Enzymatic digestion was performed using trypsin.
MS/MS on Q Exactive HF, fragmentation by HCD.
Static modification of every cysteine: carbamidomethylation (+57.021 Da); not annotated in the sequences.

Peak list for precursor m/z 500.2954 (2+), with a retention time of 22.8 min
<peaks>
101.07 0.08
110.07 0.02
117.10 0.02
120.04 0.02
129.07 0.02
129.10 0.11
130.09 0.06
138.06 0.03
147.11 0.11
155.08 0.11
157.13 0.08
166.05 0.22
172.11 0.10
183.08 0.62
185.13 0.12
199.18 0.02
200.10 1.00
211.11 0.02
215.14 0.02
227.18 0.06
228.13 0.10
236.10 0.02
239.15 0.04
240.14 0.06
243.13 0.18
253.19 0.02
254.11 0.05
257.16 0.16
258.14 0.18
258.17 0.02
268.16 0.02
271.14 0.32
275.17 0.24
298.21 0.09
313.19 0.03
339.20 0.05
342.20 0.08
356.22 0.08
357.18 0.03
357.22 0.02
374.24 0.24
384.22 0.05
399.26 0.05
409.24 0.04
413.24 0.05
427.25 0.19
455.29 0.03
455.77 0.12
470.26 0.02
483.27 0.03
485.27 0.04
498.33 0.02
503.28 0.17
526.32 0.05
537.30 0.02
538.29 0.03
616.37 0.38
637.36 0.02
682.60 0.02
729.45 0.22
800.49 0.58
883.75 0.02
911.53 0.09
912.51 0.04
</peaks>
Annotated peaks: 200.10 -> b2, 183.08 -> b2-17, 800.49 -> y7, 616.37 -> y5, 271.14 -> b3, 275.17 -> y2, 374.24 -> y3, 729.45 -> y6, 427.25 -> internal-AILE, 258.14 -> y2-17, 243.13 -> internal-LE, 503.28 -> y4, 257.16 -> y2-18, 455.77 -> y8-18^2, 185.13 -> internal-AI, 147.11 -> y1, 129.10 -> y1-18, 228.13 -> internal-VQ, 172.11 -> a2, 911.53 -> y8-17, 298.21 -> internal-AIL, 157.13 -> internal-AI-28, 356.22 -> y6-18^2, 101.07 -> Imm-Q, 342.20 -> internal-LEV, 227.18 -> internal-IL, 130.09 -> y1-17, 254.11 -> b3-17, 384.22 -> b4, 485.27 -> y4-18, 357.18 -> internal-EVQ, 313.19 -> internal-QAI, 455.29 -> internal-ILEV, 215.14 -> internal-LE-28, 470.26 -> internal-LEVQ, 199.18 -> internal-IL-28
Top candidate: AQAILEVQK (99%)
Modified residues: none
Molecular formula: C44H78N12O14
Intensity explained: 85%
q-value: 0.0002
Observed mass: 998.576 Da